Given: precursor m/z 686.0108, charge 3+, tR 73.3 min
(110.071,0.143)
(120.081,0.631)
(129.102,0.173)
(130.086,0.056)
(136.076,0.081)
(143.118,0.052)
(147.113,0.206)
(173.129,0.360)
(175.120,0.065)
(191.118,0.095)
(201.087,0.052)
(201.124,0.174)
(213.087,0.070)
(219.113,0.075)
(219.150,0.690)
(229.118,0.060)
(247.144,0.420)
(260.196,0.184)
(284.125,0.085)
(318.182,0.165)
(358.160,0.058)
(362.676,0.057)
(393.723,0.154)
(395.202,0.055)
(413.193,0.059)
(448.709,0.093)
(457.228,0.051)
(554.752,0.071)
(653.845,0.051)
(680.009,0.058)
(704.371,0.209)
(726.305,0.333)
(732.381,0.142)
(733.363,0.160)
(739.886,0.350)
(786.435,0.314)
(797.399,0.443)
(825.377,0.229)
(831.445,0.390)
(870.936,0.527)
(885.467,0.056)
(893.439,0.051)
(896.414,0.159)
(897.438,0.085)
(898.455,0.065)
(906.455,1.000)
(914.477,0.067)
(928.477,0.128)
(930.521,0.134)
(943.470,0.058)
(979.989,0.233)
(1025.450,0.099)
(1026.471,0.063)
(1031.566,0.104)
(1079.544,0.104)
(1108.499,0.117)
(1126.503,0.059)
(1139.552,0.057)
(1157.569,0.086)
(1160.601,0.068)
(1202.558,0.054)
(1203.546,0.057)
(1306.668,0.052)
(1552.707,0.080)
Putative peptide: HSAVSEDVAETVVEEVVEK (prob. 99%)
Mods: none; Formula: C87H142N22O35; Calculated mass: 2055.0008 Da; Explained intensity: 27%; Cleavages seen: 9 of 18; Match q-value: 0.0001; Source protein: DNA-directed RNA polymerase I subunit RPA43 (Polr1f, Q78WZ7); Measured neutral mass: 2055.011 Da; Residues whose order the peaks leave open: H1-V4, S5-D7, E14-E18
Explained peaks:
(110.071,0.143) imm H
(120.081,0.631) n/a
(129.102,0.173) y1-18
(130.086,0.056) y1-17
(136.076,0.081) n/a
(143.118,0.052) n/a
(147.113,0.206) y1
(173.129,0.360) n/a
(175.120,0.065) n/a
(191.118,0.095) n/a
(201.087,0.052) n/a
(201.124,0.174) n/a
(213.087,0.070) n/a
(219.113,0.075) n/a
(219.150,0.690) n/a
(229.118,0.060) n/a
(247.144,0.420) n/a
(260.196,0.184) n/a
(284.125,0.085) n/a
(318.182,0.165) n/a
(358.160,0.058) int. VEE
(362.676,0.057) n/a
(393.723,0.154) n/a
(395.202,0.055) b4
(413.193,0.059) b8^2+
(448.709,0.093) b9^2+
(457.228,0.051) int. VVEE
(554.752,0.071) b11-18^2+
(653.845,0.051) n/a
(680.009,0.058) prec-18^3+
(704.371,0.209) n/a
(726.305,0.333) b7
(732.381,0.142) y6
(733.363,0.160) n/a
(739.886,0.350) n/a
(786.435,0.314) n/a
(797.399,0.443) n/a
(825.377,0.229) b8
(831.445,0.390) y7
(870.936,0.527) n/a
(885.467,0.056) n/a
(893.439,0.051) n/a
(896.414,0.159) b9
(897.438,0.085) n/a
(898.455,0.065) n/a
(906.455,1.000) n/a
(914.477,0.067) n/a
(928.477,0.128) n/a
(930.521,0.134) y8
(943.470,0.058) n/a
(979.989,0.233) n/a
(1025.450,0.099) b10
(1026.471,0.063) n/a
(1031.566,0.104) y9
(1079.544,0.104) n/a
(1108.499,0.117) b11-18
(1126.503,0.059) b11
(1139.552,0.057) n/a
(1157.569,0.086) n/a
(1160.601,0.068) y10
(1202.558,0.054) n/a
(1203.546,0.057) n/a
(1306.668,0.052) n/a
(1552.707,0.080) n/a

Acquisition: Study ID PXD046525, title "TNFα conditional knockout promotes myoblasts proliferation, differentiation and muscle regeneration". Organism(s): Mus musculus. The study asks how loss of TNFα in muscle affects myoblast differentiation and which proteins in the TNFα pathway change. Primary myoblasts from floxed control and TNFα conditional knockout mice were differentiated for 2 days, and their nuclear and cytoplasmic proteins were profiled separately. Experimental condition: material: primary myoblasts; genotype: floxed control (Tnf flox); time: 2 days differentiation; extract: nuclear protein fraction. The sample was digested using trypsin. Instrument: Orbitrap Exploris 480 (fragmentation by HCD).